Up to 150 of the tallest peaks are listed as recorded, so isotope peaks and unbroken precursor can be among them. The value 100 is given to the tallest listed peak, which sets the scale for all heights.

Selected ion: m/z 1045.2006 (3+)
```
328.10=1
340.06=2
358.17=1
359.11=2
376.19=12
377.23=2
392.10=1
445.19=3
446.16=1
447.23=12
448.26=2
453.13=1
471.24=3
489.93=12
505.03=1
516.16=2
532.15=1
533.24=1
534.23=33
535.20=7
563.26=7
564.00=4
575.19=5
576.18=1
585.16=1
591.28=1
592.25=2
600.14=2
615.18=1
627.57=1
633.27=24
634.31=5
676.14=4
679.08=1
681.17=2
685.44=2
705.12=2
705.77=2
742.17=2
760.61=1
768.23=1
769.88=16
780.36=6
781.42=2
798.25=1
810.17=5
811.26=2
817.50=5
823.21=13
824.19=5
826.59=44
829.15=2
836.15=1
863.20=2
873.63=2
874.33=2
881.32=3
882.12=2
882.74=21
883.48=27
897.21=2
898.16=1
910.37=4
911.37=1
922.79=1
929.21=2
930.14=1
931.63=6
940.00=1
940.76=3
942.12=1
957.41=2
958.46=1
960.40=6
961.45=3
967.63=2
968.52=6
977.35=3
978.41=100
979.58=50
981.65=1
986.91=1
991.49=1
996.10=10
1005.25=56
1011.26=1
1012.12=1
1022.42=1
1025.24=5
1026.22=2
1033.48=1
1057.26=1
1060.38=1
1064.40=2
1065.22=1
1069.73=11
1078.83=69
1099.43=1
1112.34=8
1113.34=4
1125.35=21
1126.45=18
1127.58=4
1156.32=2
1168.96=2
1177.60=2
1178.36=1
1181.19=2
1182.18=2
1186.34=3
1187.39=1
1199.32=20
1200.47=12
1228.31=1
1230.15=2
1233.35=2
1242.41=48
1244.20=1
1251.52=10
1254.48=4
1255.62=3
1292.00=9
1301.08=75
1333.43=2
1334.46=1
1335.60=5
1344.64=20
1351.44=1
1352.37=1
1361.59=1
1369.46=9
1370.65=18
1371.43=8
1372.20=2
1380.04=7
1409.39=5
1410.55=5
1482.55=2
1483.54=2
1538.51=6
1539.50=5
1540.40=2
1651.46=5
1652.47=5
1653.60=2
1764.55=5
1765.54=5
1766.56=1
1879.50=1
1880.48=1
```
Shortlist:
  [TMT6plex]-ESETFSDSSPIEIIDEFPTFVSAK[TMT6plex] (prob. 0.99)
PTMs: a TMT 6/10/11-plex tag on the N-terminus and a TMT 6/10/11-plex tag on K24 | Elemental formula: C136[13C]8H219N27[15N]2O48 | Mass error: +0.1 ppm | Share of listed intensity explained: 80% | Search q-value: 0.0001 | Precursor neutral mass: 3132.580 Da | Stretches of unproven order: E1-S2, P10-I11
Matched peaks: y1 = 376.19, y2 = 447.23, y3 = 534.23, y4 = 633.27, y5 = 780.36, y6 = 881.32, y7 = 978.41, y7++ = 489.93, y8 = 1125.35, y8++ = 563.26, y9 = 1254.48, y10 = 1369.46, y11 = 1482.55, y22++ = 1344.64, b3 = 575.19, b4 = 676.14, b5 = 823.21, b6 = 910.37, b7 = 1025.24, b8 = 1112.34, b9 = 1199.32, b11 = 1409.39, b12 = 1538.51, b12++ = 769.88, b13 = 1651.46, b13++ = 826.59, b14 = 1764.55, b14++ = 882.74, b16++ = 1005.25, b17++ = 1078.83, b20++ = 1251.52, b21++ = 1301.08, y7-H2O = 960.40, b16-H2O++ = 996.10, b20-H2O++ = 1242.41, b23-H2O++ = 1370.65, b21-H2O++ or b21-NH3++ = 1292.00, y1 isotope = 377.23, y2 isotope = 448.26, y3 isotope = 535.20, b3 isotope = 576.18, y4 isotope = 634.31, y5 isotope = 781.42, b5 isotope = 824.19, b6 isotope = 911.37, y7 isotope = 979.58, b7 isotope = 1026.22, b8 isotope = 1113.34, y8 isotope = 1126.45, b9 isotope = 1200.47, y9 isotope = 1255.62, b11 isotope = 1410.55, y11 isotope = 1483.54, b12 isotope = 1539.50, b13 isotope = 1652.47, b14 isotope = 1765.54

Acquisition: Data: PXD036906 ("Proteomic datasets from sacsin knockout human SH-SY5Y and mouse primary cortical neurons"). Species of origin: Mus musculus. enzyme=trypsin. Fragmentation technique: CID. Fragments were measured at unit resolution, so match them within 0.5 m/z.